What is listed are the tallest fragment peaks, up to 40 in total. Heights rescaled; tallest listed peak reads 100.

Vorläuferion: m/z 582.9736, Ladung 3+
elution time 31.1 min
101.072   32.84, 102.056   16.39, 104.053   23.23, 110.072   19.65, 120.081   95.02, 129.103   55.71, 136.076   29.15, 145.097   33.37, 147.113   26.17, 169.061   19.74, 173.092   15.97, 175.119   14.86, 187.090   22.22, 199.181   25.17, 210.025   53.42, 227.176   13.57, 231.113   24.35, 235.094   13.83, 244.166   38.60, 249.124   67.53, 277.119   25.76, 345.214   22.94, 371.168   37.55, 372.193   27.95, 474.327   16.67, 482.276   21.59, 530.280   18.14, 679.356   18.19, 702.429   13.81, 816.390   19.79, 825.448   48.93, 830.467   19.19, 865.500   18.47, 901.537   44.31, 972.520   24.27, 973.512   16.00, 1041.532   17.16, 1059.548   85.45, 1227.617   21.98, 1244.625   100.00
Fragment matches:
* 147.11 = y1
* 244.17 = y2
* 345.21 = y3
* 482.28 = y4
* 825.45 = y7
* 972.52 = y8
* 1059.55 = y9
* 530.28 = y9^2
* 1244.63 = y11
* 679.36 = y12^2
* 277.12 = b2
* 129.10 = y1-H2O
* 1041.53 = y9-H2O
* 372.19 = b3-H2O
* 102.06 = a1
* 249.12 = a2
* 199.18 = internal LL-CO
* 227.18 = internal LL
* 101.07 = imm. Q
* 110.07 = imm. H
* 120.08 = imm. F
Proposed peptide: EFLLGQSFTEIHTPK
Assignment confidence: 99%
Other contenders: -
Mods: none; Precursor mass error: +0.1 ppm; Explained intensity: 64%; Cleavages seen: 10 of 14; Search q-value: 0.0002; Source protein: aspartate--tRNA ligase (ACA1_062480, L8GWY1); Species: Acanthamoeba castellanii; Precursor neutral mass: 1745.899 Da; Residues whose order the peaks leave open: E1-F2, G5-Q6, T9-I11

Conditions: The analysed material came from Acanthamoeba castellanii str. Neff. Conditions of this sample: strain: Neff; material: purified mature cyst walls. The protein sample was treated with trypsin for digestion.